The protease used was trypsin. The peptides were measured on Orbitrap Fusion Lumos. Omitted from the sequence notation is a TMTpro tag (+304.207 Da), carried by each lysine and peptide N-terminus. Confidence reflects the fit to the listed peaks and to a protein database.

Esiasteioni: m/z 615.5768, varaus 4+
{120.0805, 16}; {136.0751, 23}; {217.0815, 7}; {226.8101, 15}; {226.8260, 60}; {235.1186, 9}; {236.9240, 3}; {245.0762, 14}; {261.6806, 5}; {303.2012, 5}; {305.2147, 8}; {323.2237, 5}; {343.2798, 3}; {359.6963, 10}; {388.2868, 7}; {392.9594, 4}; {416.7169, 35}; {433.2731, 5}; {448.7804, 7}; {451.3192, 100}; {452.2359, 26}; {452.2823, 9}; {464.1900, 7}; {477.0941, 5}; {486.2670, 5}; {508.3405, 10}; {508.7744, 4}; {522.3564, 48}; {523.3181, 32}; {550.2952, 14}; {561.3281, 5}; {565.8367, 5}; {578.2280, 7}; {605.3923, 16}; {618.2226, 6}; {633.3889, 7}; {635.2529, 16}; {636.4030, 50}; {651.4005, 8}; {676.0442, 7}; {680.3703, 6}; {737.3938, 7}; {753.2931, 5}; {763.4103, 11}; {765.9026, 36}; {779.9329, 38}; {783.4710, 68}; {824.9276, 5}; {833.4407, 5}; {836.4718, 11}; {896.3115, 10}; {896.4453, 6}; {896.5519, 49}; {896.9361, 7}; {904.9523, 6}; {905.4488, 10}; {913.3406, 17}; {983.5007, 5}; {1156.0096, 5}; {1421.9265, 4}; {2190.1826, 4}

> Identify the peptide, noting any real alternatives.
{"FAIFIPHNDNGYDEAK": "firm, 99%"}

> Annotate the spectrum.
120.0805: imm. F; 136.0751: imm. Y; 217.0815: int DE-CO; 235.1186: int PH; 245.0762: int DE; 261.6806: y2(2+); 305.2147: cleaved tag; 451.3192: y1; 452.2823: b1; 464.1900: int PHND; 522.3564: y2; 523.3181: b2; 565.8367: b7(2+); 578.2280: int PHNDN; 633.3889: y3-H2O; 635.2529: int PHNDNG; 636.4030: b3; 651.4005: y3; 680.3703: b9(2+); 737.3938: b10(2+); 765.9026: b11(2+); 783.4710: b4; 896.5519: b5; 904.9523: b13(2+); 905.4488: b13(2+) 13C

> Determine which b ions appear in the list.
b1, b2, b3, b4, b5, b7, b9, b10, b11 and b13.